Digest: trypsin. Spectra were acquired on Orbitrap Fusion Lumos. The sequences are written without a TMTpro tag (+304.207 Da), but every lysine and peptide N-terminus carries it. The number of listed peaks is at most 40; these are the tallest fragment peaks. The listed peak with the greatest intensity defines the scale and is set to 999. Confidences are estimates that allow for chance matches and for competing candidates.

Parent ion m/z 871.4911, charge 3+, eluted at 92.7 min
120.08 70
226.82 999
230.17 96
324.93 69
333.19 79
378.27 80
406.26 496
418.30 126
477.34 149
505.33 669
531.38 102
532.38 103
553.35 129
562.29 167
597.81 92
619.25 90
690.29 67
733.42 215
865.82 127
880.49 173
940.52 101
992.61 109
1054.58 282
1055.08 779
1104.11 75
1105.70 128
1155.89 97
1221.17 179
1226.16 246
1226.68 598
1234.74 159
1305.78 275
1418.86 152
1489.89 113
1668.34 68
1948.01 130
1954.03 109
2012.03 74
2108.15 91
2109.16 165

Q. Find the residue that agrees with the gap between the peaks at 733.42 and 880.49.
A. The gap amounts to 147.07; the matching residue is phenylalanine (F) at residue mass 147.07.

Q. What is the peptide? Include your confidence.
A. TVPMFNEALAELNKIASR - 99%

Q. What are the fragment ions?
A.
b2	505.33
b1	406.26
y16++	1054.58
y9	1305.78
b4	733.42
b5	880.49
y16 isotope	2109.16
y8	1234.74
y10	1418.86
a2	477.34
y7++	553.35
y7	1105.70
precursor-NH3+++	865.82
y11	1489.89
y6	992.61
y14++	940.52
y16	2108.15
int. PMFNE	619.25
a1	378.27
y3	333.19
y17++	1104.11
imm(F)	120.08
int. PMFNEA	690.29

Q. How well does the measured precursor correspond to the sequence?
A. The m/z calculates to 871.4957, so the error is -5.3 ppm.

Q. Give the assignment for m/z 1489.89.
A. The peak at m/z 1489.89 is assigned to y11, which represents the last 11 residues (ALAELNKIASR), charge 1+.

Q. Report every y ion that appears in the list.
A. y3, y6, y7, y8, y9, y10, y11, y14, y16 and y17.